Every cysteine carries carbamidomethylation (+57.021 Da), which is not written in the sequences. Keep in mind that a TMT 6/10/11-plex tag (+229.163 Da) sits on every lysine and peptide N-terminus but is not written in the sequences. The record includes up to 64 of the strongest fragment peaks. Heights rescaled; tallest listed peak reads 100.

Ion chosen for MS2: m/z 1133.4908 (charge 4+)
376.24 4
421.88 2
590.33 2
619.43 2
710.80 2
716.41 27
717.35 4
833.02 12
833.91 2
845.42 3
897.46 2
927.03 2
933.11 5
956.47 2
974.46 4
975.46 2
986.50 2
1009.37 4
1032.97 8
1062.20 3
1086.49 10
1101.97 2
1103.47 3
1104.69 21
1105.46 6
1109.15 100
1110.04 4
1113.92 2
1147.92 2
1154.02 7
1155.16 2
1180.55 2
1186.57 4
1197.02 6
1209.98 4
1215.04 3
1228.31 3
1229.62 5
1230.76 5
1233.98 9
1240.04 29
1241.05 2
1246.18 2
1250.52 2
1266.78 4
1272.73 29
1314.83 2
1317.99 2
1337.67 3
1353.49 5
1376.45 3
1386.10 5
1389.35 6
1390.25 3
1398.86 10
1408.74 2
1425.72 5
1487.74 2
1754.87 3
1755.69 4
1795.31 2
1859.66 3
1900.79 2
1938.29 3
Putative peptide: LLRDDEAHLQEDQGEEECFHDCS[Phospho]ASFEEEPGADK - likely; or LLRDDEAHLQEDQGEEECFHDCSAS[Phospho]FEEEPGADK - unlikely
The fragments leave the site open.
Source protein: Tetratricopeptide repeat protein 1 (TTC1, Q99614)
Protein positions: 45-78
Neutral mass: 4529.934 Da
Assignments for the leading candidate:
376.24  y1
421.88  b5²⁺
619.43  y4
716.41  y5
717.35  y5 isotope
833.02  b12²⁺
845.42  y6
974.46  y7
975.46  y7 isotope
1086.49  y8-NH3
1103.47  y8
1109.15  prec-H3PO4⁴⁺
1147.92  y17²⁺
1240.04  b29-H3PO4³⁺
1250.52  y9
1272.73  b19²⁺ or b29³⁺
1337.67  y10
1398.86  b21²⁺
1408.74  y11
1859.66  b29-H3PO4²⁺

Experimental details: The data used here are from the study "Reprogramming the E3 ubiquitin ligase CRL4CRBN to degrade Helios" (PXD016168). Organism of origin: Homo sapiens. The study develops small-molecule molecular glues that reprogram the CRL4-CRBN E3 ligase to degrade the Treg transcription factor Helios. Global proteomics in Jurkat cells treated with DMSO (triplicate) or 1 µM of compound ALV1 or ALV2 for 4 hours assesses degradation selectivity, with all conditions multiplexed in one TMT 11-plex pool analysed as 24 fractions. The proteins were cleaved with trypsin. Data were collected with CID fragmentation on Orbitrap Fusion Lumos. Fragments were measured at unit resolution, so match them within 0.5 m/z.